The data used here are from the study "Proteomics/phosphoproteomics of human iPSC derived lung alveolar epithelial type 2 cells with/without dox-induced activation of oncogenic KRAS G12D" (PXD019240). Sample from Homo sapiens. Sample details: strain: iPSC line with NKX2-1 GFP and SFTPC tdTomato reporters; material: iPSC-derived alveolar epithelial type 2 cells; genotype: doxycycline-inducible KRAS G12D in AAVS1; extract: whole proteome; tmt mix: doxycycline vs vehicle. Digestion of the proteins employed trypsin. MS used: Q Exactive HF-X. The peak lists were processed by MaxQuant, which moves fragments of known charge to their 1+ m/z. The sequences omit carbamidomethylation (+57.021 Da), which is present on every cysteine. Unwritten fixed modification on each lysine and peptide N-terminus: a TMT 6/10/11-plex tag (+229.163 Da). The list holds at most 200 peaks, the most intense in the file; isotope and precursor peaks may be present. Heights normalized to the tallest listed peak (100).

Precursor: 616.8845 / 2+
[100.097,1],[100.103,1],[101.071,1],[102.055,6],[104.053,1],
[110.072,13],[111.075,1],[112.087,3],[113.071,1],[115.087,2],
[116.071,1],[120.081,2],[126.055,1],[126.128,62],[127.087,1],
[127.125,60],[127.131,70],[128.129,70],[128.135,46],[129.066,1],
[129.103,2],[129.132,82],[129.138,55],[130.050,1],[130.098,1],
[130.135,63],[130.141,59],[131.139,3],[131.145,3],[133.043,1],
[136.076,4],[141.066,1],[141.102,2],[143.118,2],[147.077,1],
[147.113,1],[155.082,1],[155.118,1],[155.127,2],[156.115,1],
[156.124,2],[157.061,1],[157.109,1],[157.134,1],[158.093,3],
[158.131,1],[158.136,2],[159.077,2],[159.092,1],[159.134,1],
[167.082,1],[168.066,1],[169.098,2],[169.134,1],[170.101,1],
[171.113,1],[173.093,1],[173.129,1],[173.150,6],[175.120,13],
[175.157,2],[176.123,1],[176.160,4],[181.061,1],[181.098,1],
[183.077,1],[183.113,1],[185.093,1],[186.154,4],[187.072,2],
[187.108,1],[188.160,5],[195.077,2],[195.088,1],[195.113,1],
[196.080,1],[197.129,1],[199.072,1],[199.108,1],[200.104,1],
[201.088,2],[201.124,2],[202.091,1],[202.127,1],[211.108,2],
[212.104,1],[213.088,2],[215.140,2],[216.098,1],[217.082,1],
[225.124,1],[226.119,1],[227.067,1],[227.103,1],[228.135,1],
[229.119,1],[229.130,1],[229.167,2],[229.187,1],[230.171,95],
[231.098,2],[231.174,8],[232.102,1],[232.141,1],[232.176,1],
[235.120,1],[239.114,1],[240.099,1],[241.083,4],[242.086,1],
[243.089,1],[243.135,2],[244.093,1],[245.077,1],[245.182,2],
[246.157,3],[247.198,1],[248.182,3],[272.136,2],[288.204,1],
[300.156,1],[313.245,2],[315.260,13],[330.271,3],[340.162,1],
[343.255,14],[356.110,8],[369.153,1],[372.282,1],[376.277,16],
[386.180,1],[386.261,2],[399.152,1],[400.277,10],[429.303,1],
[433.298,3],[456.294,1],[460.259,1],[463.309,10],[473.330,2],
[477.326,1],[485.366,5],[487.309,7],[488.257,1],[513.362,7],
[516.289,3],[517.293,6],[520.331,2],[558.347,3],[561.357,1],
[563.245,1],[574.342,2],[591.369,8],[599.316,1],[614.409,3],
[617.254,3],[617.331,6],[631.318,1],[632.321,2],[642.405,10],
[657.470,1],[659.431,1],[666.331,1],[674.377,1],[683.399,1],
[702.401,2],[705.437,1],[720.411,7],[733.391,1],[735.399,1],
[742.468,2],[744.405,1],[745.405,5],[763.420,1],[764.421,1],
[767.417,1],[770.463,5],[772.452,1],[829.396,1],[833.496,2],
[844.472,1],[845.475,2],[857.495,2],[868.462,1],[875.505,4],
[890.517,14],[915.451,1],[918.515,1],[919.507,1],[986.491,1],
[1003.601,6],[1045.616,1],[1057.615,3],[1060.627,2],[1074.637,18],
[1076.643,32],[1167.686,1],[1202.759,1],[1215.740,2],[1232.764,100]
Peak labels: [(376.277, "y1+"), (463.309, "y2+"), (591.369, "y3+"), (720.411, "y4+"), (833.496, "y5+"), (890.517, "y6+"), (343.255, "b1+"), (400.277, "b2+"), (513.362, "b3+"), (642.405, "b4+"), (770.463, "b5+"), (857.495, "b6+"), (574.342, "y3-NH3+"), (702.401, "y4-H2O+"), (315.260, "a1+"), (372.282, "a2+"), (485.366, "a3+"), (614.409, "a4+"), (742.468, "a5+"), (1232.764, "parent+"), (300.156, "internal GLE"), (101.071, "imm Q"), (102.055, "imm E"), (230.171, "tag ion"), (126.128, "reporter"), (127.125, "reporter"), (127.131, "reporter"), (128.129, "reporter"), (128.135, "reporter"), (129.132, "reporter"), (129.138, "reporter"), (130.135, "reporter"), (130.141, "reporter"), (131.139, "reporter"), (131.145, "reporter"), (231.174, "tag ion isotope"), (232.176, "tag ion 2nd isotope")]
Candidate peptides:
  LGLEQSK 0.99
PTMs: only the fixed ones
Calculated monoisotopic mass: 1231.7542 Da
Precursor error: +0.2 ppm
Cleavages seen: 6 of 6
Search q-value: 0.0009
Precursor neutral mass: 1231.754 Da